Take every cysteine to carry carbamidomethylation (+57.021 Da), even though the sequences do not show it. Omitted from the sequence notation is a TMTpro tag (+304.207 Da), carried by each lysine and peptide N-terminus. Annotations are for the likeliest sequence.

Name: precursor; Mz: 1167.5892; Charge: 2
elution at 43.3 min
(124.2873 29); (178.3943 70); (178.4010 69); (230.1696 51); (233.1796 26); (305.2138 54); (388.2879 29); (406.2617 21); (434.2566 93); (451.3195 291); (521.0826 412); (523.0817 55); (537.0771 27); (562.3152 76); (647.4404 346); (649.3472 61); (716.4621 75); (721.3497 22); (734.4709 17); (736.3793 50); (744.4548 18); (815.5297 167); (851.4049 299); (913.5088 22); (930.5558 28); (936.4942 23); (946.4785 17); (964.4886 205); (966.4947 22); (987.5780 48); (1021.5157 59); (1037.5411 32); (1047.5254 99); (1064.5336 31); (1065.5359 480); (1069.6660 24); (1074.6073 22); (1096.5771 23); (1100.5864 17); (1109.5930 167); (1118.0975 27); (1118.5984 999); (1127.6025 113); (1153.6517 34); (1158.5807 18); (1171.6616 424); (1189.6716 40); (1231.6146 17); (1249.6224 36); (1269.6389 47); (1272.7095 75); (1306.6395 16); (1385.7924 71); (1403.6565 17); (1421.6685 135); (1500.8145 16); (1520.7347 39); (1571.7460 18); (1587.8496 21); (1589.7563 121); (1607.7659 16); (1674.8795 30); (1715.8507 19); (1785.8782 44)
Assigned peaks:
mz,ion
451.32,y1
647.44,y3
913.51,y5
1269.64,y9
434.26,b1
562.32,b2
649.35,b3
736.38,b4
851.40,b5
964.49,b6
1065.54,b7
1249.62,b9
1306.64,b10
1421.67,b11
1520.73,b12
716.46,y4-H3PO4
815.53,y5-H3PO4
930.56,y6-H3PO4
987.58,y7-H3PO4
1074.61,y8-H3PO4
1171.66,y9-H3PO4
1272.71,y10-H3PO4
1385.79,y11-H3PO4
1500.81,y12-H3PO4
1587.85,y13-H3PO4
1674.88,y14-H3PO4
946.48,b6-H2O
1047.53,b7-H2O
1231.61,b9-H2O
1403.66,b11-H2O
1589.76,b13-H3PO4
1785.88,b15-H3PO4
406.26,a1
936.49,a6
1037.54,a7
1118.60,prec-H3PO4(2+)
1158.58,prec-H2O(2+)
305.21,tag ion
Hits:
#1 EQSSDLTPSGDVS[+79.9663]PVK: 99%
Modified residues: phosphorylation on S13
Elemental formula: C84[13C]14H163N20[15N]4O38P
Theoretical neutral mass: 2333.1649 Da
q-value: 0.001
Protein: Microprocessor complex subunit DGCR8 (DGCR8, Q8WYQ5)
Residues the ladder does not order: P8-S9, P14-V15

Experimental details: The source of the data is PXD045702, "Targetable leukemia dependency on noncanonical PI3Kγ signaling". The sample material stems from Homo sapiens. Experimental condition: extract: phosphopeptide enrichment (Fe-NTA). The protein sample was treated with trypsin for digestion. Fragmentation: HCD; instrument: Orbitrap Fusion Lumos.